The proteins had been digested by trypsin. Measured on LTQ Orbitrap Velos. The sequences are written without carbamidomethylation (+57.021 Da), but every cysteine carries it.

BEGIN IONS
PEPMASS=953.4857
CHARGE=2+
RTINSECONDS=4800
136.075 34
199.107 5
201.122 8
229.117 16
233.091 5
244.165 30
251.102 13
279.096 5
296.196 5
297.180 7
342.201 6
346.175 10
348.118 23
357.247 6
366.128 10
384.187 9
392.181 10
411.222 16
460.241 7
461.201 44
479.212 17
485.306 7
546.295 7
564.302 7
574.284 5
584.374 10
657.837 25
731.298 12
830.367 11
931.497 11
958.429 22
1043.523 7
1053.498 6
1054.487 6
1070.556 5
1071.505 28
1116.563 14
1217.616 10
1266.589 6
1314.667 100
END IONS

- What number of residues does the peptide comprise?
  It contains 17 residues.

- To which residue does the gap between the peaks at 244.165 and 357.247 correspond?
  The distance between the peaks is 113.082, which fits the residue mass of leucine or isoleucine (L/I), 113.084.

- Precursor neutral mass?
  Subtract 1.00728 from the m/z and multiply the result by 2: 1904.957 Da.

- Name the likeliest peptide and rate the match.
  LN[Deamidated]YSLPTGQSMEVQLPK
Chance of being right: 98%

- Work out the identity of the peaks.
  1314.667	y12
461.201	b4-H2O
136.075	immonium Y
244.165	y2
657.837	y12(2+)
348.118	internal-N[Deamidated]YS-H2O
479.212	b4
229.117	b2
1116.563	y10
251.102	internal-YS
931.497	y8
366.128	internal-N[Deamidated]YS
392.181	b3
1217.616	y11
584.374	y5
384.187	internal-PTGQ
201.122	a2
485.306	y4
357.247	y3
199.107	internal-PT
233.091	internal-YS-H2O
574.284	b5-H2O
279.096	internal-N[Deamidated]Y

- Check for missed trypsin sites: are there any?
  Missed cleavages: none.